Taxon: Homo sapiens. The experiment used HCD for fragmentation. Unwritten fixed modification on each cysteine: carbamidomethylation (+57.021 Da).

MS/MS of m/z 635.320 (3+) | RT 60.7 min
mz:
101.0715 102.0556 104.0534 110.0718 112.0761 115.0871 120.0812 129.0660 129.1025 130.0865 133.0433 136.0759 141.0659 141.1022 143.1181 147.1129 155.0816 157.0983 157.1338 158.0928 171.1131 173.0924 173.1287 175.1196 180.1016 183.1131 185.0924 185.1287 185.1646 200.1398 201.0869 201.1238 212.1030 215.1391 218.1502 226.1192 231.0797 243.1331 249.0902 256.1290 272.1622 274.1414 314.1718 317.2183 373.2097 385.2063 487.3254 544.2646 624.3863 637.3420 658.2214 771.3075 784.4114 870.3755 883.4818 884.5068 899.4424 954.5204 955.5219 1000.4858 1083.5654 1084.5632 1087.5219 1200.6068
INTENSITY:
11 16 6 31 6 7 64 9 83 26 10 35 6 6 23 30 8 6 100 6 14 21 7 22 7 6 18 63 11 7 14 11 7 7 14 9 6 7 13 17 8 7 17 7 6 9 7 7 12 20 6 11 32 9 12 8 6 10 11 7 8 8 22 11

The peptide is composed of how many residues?
Number of residues: 18.

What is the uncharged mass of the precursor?
1902.938 Da, calculated as (m/z − 1.00728) × 3.

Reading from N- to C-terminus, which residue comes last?
Lysine (K)

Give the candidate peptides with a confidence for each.
ALM[Oxidation]TTAVISTCDHGIVAK
Chance of being right: 90%

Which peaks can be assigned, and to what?
imm(M)	104.0534
imm(H)	110.0718
y1-18	129.1025
y1-17	130.0865
imm(C(cam))	133.0433
y1	147.1129
a2	157.1338
b2	185.1287
y2-18	200.1398
y2-17	201.1238
y2	218.1502
internal-TTA-18	256.1290
internal-TAV	272.1622
internal-TTA	274.1414
y3	317.2183
internal-TTAV	373.2097
y5	487.3254
y10^2+	544.2646
y6	624.3863
y8	899.4424
y9	1000.4858
y10	1087.5219
y11	1200.6068

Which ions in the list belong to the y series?
y1, y2, y3, y5, y6, y8, y9, y10 and y11.

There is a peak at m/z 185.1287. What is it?
m/z 185.1287, ion b2, the first 2 residues (AL), charge 1+.

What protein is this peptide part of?
H/ACA ribonucleoprotein complex subunit DKC1 (DKC1, O60832), residues 348 to 365.

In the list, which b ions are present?
b2.